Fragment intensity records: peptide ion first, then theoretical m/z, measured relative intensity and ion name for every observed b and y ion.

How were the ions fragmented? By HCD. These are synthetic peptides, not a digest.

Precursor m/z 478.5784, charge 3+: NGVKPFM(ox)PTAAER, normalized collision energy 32
172.072/16 <b(2)>
175.119/14 <y(1)>
271.140/10 <b(3)>
304.162/2 <y(2)>
322.672/11 <y(6) 2+>
375.199/10 <y(3)>
396.189/2 <y(7) 2+>
446.236/31 <y(4)>
518.250/6 <y(9) 2+>
530.268/2 <b(10) 2+>
547.283/14 <y(5)>
582.298/9 <y(10) 2+>
643.356/15 <b(6)>
644.336/100 <y(6)>
660.342/2 <y(12) 2+>
790.392/2 <b(7)>
791.372/3 <y(7)>
938.440/2 <y(8)>
1035.493/5 <y(9)>

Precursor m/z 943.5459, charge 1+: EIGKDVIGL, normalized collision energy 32
243.134/7 <b(2)>
428.250/8 <b(4)>
543.277/62 <b(5)>
642.346/100 <b(6)>
644.398/8 <y(6)>
701.419/16 <y(7)>
755.430/49 <b(7)>
812.451/9 <b(8)>
814.503/3 <y(8)>

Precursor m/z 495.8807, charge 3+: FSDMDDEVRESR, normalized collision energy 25
235.108/14 <b(2)>
262.151/4 <y(2)>
323.685/3 <y(5) 2+>
350.135/3 <b(3)>
388.206/4 <y(6) 2+>
445.720/6 <y(7) 2+>
503.233/10 <y(8) 2+>
568.754/23 <y(9) 2+>
626.267/97 <y(10) 2+>
669.783/100 <y(11) 2+>

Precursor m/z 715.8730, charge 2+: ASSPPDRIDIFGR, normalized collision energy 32
159.076/5 <b(2)>
175.119/27 <y(1)>
232.140/7 <y(2)>
246.108/2 <b(3)>
343.161/2 <b(4)>
379.209/10 <y(3)>
438.756/77 <y(7) 2+>
492.293/100 <y(4)>
544.796/2 <y(9) 2+>
593.322/37 <y(10) 2+>
607.320/8 <y(5)>
628.817/5 <b(12) 2+>
636.838/11 <y(11) 2+>
680.354/4 <y(12) 2+>
711.342/5 <b(7)>
720.404/10 <y(6)>
824.426/1 <b(8)>
876.505/4 <y(7)>
939.453/78 <b(9)>
1052.537/9 <b(10)>
1088.585/1 <y(9)>
1199.605/7 <b(11)>
1256.627/12 <b(12)>

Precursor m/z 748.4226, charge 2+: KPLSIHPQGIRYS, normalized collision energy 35
226.155/8 <b(2)>
339.239/9 <b(3)>
410.719/2 <y(7) 2+>
425.214/2 <y(3)>
426.271/7 <b(4)>
479.249/6 <y(8) 2+>
539.355/9 <b(5)>
579.307/7 <y(10) 2+>
595.320/8 <y(5)>
635.849/6 <y(11) 2+>
676.414/13 <b(6)>
684.375/28 <y(12) 2+>
723.378/5 <y(6)>
820.431/100 <y(7)>
957.490/43 <y(8)>
1070.574/13 <y(9)>
1157.606/26 <y(10)>
1270.690/13 <y(11)>
1367.743/11 <y(12)>

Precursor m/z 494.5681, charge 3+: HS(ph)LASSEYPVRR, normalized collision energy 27
175.119/20 <y(1)>
264.174/22 <y(4) 2+>
305.065/18 <b(2)>
331.220/2 <y(2)>
345.706/100 <y(5) 2+>
410.227/2 <y(6) 2+>
418.149/4 <b(3)>
430.288/2 <y(3)>
453.743/6 <y(7) 2+>
497.259/18 <y(8) 2+>
527.341/23 <y(4)>
532.778/43 <y(9) 2+>
576.218/3 <b(5)>
589.320/83 <y(10) 2+>
654.293/8 <b(11) 2+>
672.819/31 <y(11) 2+>
690.405/2 <y(5)>
792.292/14 <b(7)>
955.356/3 <b(8)>

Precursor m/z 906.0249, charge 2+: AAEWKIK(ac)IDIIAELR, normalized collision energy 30
143.081/15 <b(2)>
175.119/14 <y(1)>
272.124/43 <b(3)>
288.203/30 <y(2)>
417.246/7 <y(3)>
458.203/31 <b(4)>
488.283/14 <y(4)>
586.298/13 <b(5)>
601.367/11 <y(5)>
677.427/39 <y(11) 2+>
699.382/45 <b(6)>
714.451/33 <y(6)>
770.466/38 <y(12) 2+>
829.478/40 <y(7)>
834.988/7 <y(13) 2+>
869.488/29 <b(7)>
870.506/15 <y(14) 2+>
942.562/52 <y(8)>
982.572/12 <b(8)>
1097.599/7 <b(9)>
1112.667/99 <y(9)>
1210.683/3 <b(10)>
1225.751/100 <y(10)>
1353.846/27 <y(11)>
1539.926/3 <y(12)>

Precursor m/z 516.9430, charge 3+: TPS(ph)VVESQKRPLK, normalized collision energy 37
147.113/78 <y(1)>
199.108/68 <b(2)>
260.197/14 <y(2)>
357.250/44 <y(3)>
385.256/8 <y(6) 2+>
428.772/47 <y(7) 2+>
493.293/51 <y(8) 2+>
513.351/57 <y(4)>
542.827/100 <y(9) 2+>
592.362/41 <y(10) 2+>
769.504/26 <y(6)>
856.536/82 <y(7)>
985.579/81 <y(8)>
1084.647/33 <y(9)>

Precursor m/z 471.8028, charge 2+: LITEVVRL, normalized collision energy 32
132.102/1 <y(1)>
227.175/11 <b(2)>
288.203/2 <y(2)>
328.223/1 <b(3)>
387.271/5 <y(3)>
406.255/3 <b(7) 2+>
486.340/17 <y(4)>
615.382/14 <y(5)>
716.430/100 <y(6)>
811.504/2 <b(7)>
829.514/8 <y(7)>

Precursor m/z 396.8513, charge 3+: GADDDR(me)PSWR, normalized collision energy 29
129.066/18 <b(2)>
175.119/9 <y(1)>
244.093/2 <b(3)>
273.145/2 <y(4) 2+>
358.204/34 <y(5) 2+>
415.717/60 <y(6) 2+>
473.230/40 <y(7) 2+>
530.744/100 <y(8) 2+>
545.283/20 <y(4)>
566.263/2 <y(9) 2+>

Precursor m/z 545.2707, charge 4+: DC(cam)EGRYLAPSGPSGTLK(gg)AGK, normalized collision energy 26
147.113/3 <y(1)>
204.134/7 <y(2)>
275.171/14 <y(3)>
276.065/11 <b(2)>
309.619/2 <b(5) 2+>
315.700/4 <y(5) 2+>
366.224/3 <y(6) 2+>
391.150/7 <b(6) 2+>
394.735/3 <y(7) 2+>
405.107/3 <b(3)>
405.223/18 <y(12) 3+>
428.902/3 <y(13) 3+>
447.692/13 <b(7) 2+>
483.211/27 <b(8) 2+>
486.777/15 <y(9) 2+>
515.288/11 <y(10) 2+>
517.309/22 <y(4)>
531.737/2 <b(9) 2+>
558.804/9 <y(11) 2+>
575.253/1 <b(10) 2+>
591.992/5 <y(17) 3+>
603.764/6 <b(11) 2+>
607.330/100 <y(12) 2+>
618.230/2 <b(5)>
630.393/14 <y(5)>
635.006/13 <y(18) 3+>
642.849/20 <y(13) 2+>
688.349/2 <y(19) 3+>
695.806/1 <b(13) 2+>
731.441/6 <y(6)>
781.293/11 <b(6)>
788.462/11 <y(7)>
875.495/10 <y(8)>
894.377/16 <b(7)>
965.415/38 <b(8)>
972.547/4 <y(9)>
1029.569/3 <y(10)>
1116.601/3 <y(11)>
1206.521/2 <b(11)>

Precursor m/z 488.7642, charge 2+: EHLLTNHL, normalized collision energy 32
132.102/2 <y(1)>
267.109/100 <b(2)>
269.161/51 <y(2)>
380.193/43 <b(3)>
383.204/18 <y(3)>
423.217/12 <b(7) 2+>
424.243/25 <y(7) 2+>
484.251/36 <y(4)>
493.277/6 <b(4)>
594.325/4 <b(5)>
597.336/49 <y(5)>
708.367/8 <b(6)>
710.420/46 <y(6)>
845.426/1 <b(7)>

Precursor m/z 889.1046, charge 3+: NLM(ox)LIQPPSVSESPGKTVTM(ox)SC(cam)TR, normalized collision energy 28
228.134/9 <b(2)>
375.170/31 <b(3)>
488.254/22 <b(4)>
601.338/9 <b(5)>
627.302/2 <y(11) 2+>
670.818/3 <y(12) 2+>
729.396/4 <b(6)>
778.856/2 <y(14) 2+>
871.906/3 <y(16) 2+>
920.432/8 <y(17) 2+>
968.959/100 <y(18) 2+>
971.428/4 <y(8)>
1032.988/10 <y(19) 2+>
1089.530/5 <y(20) 2+>
1146.072/5 <y(21) 2+>
1219.590/2 <y(22) 2+>
1253.598/6 <y(11)>
1469.672/3 <y(13)>
1556.704/3 <y(14)>